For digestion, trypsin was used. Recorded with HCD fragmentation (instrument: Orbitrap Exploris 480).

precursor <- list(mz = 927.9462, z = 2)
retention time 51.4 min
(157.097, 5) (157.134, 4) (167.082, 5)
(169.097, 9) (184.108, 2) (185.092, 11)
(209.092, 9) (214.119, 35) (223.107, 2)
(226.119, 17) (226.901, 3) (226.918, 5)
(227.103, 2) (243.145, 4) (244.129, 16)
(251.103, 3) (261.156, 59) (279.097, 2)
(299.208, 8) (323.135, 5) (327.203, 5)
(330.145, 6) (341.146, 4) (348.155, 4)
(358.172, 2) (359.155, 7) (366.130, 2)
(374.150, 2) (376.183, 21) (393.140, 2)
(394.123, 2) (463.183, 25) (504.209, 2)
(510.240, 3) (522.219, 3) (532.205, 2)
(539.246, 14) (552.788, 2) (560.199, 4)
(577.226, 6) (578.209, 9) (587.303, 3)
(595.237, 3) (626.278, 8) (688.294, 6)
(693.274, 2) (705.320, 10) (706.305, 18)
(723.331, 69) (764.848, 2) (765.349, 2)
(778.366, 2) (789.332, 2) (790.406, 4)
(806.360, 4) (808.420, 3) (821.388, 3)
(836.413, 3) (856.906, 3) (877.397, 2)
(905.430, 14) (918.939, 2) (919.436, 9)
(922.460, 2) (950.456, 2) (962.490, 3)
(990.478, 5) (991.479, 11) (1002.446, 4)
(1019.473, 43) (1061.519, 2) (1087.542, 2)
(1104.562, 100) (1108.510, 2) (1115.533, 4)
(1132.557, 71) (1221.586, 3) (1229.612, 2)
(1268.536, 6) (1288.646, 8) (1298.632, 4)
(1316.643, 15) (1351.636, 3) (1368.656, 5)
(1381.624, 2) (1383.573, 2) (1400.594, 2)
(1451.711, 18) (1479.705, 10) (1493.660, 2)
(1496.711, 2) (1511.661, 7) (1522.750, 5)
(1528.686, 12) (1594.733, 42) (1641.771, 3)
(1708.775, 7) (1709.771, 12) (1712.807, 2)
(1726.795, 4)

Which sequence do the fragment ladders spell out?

The precursor at m/z 927.9462, charge 2+, has a neutral mass of 1853.878 Da.

The y-ion series, read from the C-terminus, with a start of 19.018 (water plus a proton):
y2 261.156: +242.138 = a gap consistent with E + L/I, or K + N
y3 376.183: +115.027 = D
y4 539.246: +163.063 = Y
y5 626.278: +87.032 = S
y6 723.331: +97.053 = P
y7 836.413: +113.082 = L/I
y8 950.456: +114.043 = N
y10 1221.586: +271.130 = a gap consistent with D + R
y11 1368.656: +147.070 = F
y12 1528.686: +160.030 = C(+57.02)
y13 1641.771: +113.085 = L/I
y14 1712.807: +71.036 = A
Step from the last y ion to MH+: 142.08 = a gap consistent with A + A

b series from the N-terminal end, starting value H+ (1.007):
b ion 214.119: +213.112 = a gap consistent with G + R, or N + V
b ion 327.203: +113.084 = L/I
b ion 790.406: +463.203 = an unassigned stretch
b ion 905.430: +115.024 = D
b ion 1019.473: +114.043 = N
b ion 1132.557: +113.084 = L/I
b ion 1229.612: +97.055 = P
b ion 1316.643: +87.031 = S
b ion 1479.705: +163.062 = Y
b ion 1594.733: +115.028 = D
b ion 1708.775: +114.042 = N
Subtract the last b ion from the whole peptide (MH+, less water): 128.10 = K

Given the precursor mass, the b ion at 790.406 and the y ion at 1221.586 break bonds that are 156.10 apart: R

That gives {142.08}ALC[Carbamidomethyl]FRDNLPSYDNK; these steps do not settle the rest. I and L are not distinguished.

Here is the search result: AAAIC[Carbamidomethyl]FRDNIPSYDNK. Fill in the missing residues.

- AA: calculated 142.074, observed 142.08
The whole peptide comes to 1853.873 Da, against 1853.878 measured.

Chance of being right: 99%
Fragment assignments: 1104.562 is a10 | 1132.557 is b10 | 723.331 is y6 | 261.156 is y2 | 1019.473 is b9 | 1594.733 is b14 | 214.119 is b3 | 463.183 is internal-PSYD | 376.183 is y3 | 1451.711 is a13 | 706.305 is y6-NH3 | 244.129 is y2-NH3 | 1316.643 is b12 | 905.430 is b8 | 539.246 is y4 | 1528.686 is y12 | 1709.771 is b15 iso1 | 185.092 is internal-PS | 991.479 is a9 | 1479.705 is b13 | 705.320 is y6-H2O | 919.436 is p-NH3(2+) | 626.278 is y5 | 1288.646 is a12 | 299.208 is a4 | 1511.661 is y12-NH3 | 359.155 is y3-NH3 | 1708.775 is b15 | 577.226 is internal-PSYDN | 330.145 is internal-PSY-H2O | 1368.656 is y11 | 327.203 is b4 | 157.097 is internal-PS-CO | 167.082 is internal-PS-H2O | 1298.632 is b12-H2O | 243.145 is y2-H2O | 790.406 is b7 | 1002.446 is b9-NH3 | 348.155 is internal-PSY | 1115.533 is b10-NH3 | 522.219 is y4-NH3 | 251.103 is internal-SY | 836.413 is y7 | 856.906 is y14(2+) | 1221.586 is y10 | 1641.771 is y13 | 821.388 is y13(2+) | 510.240 is b9(2+) | 1351.636 is y11-NH3 | 1229.612 is b11 | 950.456 is y8 | 918.939 is p-H2O(2+) | 279.097 is internal-YD | 366.130 is internal-SYD | 393.140 is internal-YDN | 765.349 is y12(2+) iso1 | 223.107 is internal-SY-CO | 1712.807 is y14 | 358.172 is y3-H2O | 764.848 is y12(2+)